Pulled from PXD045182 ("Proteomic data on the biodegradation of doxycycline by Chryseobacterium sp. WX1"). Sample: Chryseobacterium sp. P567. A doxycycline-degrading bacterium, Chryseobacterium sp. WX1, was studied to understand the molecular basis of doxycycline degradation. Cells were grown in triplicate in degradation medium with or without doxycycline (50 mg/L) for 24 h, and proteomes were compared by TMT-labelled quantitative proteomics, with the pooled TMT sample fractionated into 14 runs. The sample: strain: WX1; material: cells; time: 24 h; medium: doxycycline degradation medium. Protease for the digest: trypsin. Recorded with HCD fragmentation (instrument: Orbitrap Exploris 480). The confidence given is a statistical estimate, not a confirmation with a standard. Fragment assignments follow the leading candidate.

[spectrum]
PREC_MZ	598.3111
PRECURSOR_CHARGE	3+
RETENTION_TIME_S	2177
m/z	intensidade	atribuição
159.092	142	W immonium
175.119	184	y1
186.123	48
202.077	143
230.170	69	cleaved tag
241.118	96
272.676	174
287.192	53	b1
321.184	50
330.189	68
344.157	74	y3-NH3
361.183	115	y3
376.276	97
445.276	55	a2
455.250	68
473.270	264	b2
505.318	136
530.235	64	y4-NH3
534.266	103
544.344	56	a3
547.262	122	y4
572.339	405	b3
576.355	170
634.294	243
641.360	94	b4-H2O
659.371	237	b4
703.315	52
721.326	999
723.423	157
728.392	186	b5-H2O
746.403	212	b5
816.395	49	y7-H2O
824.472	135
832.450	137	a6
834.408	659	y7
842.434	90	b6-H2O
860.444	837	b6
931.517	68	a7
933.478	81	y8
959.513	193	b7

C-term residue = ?
Arginine (R).

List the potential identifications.
* [TMT6plex]-GWVSSNVVSTWGER, probability 98%

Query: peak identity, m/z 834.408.
Ion y7 is the peak at m/z 834.408: the last 7 residues (VSTWGER), charge 1+.

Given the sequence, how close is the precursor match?
Calculated m/z: 598.3108; error: +0.4 ppm.

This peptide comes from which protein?
Type VI secretion system protein TssR (tssR, A0AAJ1R0M9, Chryseobacterium gambrini), residues 218 to 231; number of other genes with the same peptide: 2.